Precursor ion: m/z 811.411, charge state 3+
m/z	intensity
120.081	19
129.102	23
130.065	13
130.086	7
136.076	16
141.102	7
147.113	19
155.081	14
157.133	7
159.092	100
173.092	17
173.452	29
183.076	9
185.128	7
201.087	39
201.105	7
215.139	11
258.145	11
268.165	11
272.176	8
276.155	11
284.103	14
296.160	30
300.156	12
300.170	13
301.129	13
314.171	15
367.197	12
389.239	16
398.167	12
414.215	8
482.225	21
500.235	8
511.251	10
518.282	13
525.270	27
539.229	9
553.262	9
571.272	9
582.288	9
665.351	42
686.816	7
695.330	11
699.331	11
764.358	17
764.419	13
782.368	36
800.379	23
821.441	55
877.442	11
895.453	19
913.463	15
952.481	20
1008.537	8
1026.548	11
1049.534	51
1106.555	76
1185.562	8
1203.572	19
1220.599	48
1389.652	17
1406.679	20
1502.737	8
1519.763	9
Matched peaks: 147.113 y1 | 276.155 y2 | 389.239 y3 | 518.282 y4 | 665.351 y5 | 764.419 y6 | 821.441 y7 | 952.481 y8 | 1049.534 y9 | 525.270 y9²⁺ | 1106.555 y10 | 1220.599 y11 | 1406.679 y12 | 1519.763 y13 | 201.087 b2 | 314.171 b3 | 500.235 b5 | 571.272 b6 | 699.331 b7 | 800.379 b8 | 913.463 b9 | 1026.548 b10 | 129.102 y1-H2O | 130.086 y1-NH3 | 258.145 y2-H2O | 1203.572 y11-NH3 | 1389.652 y12-NH3 | 695.330 y12-NH3²⁺ | 1502.737 y13-NH3 | 183.076 b2-H2O | 296.160 b3-H2O | 367.197 b4-H2O | 482.225 b5-H2O | 553.262 b6-H2O | 782.368 b8-H2O | 895.453 b9-H2O | 1008.537 b10-H2O | 173.092 a2 | 155.081 int GP | 157.133 int AL-CO | 185.128 int AL | 215.139 int TI | 272.176 int LW-CO | 300.156 int LAD | 300.170 int LW | 301.129 int WN | 414.215 int LWN | 120.081 imm F | 159.092 imm W
Sequence: EALADAQTILWNGPMGVFELEK
Match probability: 99%
PTMs: none | Intensity explained: 85% | Protein match: Phosphoglycerate kinase (pgk, A0AA86DXC1) | Position in protein: 308-329 | Organism: Sulfurospirillum multivorans | Observed mass: 2431.211 Da | Stretches of unproven order: E1-A2, A4-D5

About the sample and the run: Species in the dataset: Sulfurospirillum multivorans and Sulfurospirillum cavolei NBRC 109482. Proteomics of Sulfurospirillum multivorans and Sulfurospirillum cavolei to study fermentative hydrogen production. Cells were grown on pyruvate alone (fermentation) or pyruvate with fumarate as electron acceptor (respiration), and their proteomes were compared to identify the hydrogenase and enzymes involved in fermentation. Digestion enzyme: trypsin. Instrument: Orbitrap Fusion; fragmentation: HCD.